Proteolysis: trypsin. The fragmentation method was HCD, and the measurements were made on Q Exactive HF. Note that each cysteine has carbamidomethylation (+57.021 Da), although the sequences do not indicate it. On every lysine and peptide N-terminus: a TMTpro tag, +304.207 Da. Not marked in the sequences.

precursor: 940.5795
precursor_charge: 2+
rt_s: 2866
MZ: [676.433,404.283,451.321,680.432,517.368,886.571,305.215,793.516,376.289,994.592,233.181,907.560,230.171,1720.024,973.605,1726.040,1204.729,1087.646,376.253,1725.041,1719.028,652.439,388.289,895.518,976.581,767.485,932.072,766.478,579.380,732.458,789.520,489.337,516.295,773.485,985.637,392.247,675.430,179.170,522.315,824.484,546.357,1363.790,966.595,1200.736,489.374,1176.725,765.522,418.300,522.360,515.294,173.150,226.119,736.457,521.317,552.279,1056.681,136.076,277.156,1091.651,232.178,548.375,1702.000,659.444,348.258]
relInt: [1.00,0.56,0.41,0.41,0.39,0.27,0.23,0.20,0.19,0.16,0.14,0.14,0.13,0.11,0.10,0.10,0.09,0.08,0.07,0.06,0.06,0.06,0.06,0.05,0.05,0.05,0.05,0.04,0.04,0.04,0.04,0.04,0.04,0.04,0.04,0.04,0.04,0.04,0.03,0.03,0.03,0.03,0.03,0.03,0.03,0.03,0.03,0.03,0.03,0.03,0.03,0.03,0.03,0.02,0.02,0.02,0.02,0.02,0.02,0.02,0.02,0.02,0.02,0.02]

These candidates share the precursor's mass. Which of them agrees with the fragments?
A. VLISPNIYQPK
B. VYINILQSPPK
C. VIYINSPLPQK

Option C: VIYINSPLPQK. Matched b and y ions: 7 for A, 8 for B and 17 for C.

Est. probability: 99%
Annotation: 136.08 -> imm. Y, 226.12 -> PQ internal, 277.16 -> IY internal, 305.22 -> intact tag, 376.29 -> a1, 404.28 -> b1, 451.32 -> y1, 489.37 -> a2, 517.37 -> b2, 579.38 -> y2, 652.44 -> a3, 676.43 -> y3, 680.43 -> b3, 765.52 -> a4, 789.52 -> y4, 793.52 -> b4, 886.57 -> y5, 907.56 -> b5, 932.07 -> parent-NH3(2+), 966.60 -> a6, 973.61 -> y6, 976.58 -> b6-H2O, 994.59 -> b6, 1087.65 -> y7, 1091.65 -> b7, 1200.74 -> y8, 1204.73 -> b8, 1363.79 -> y9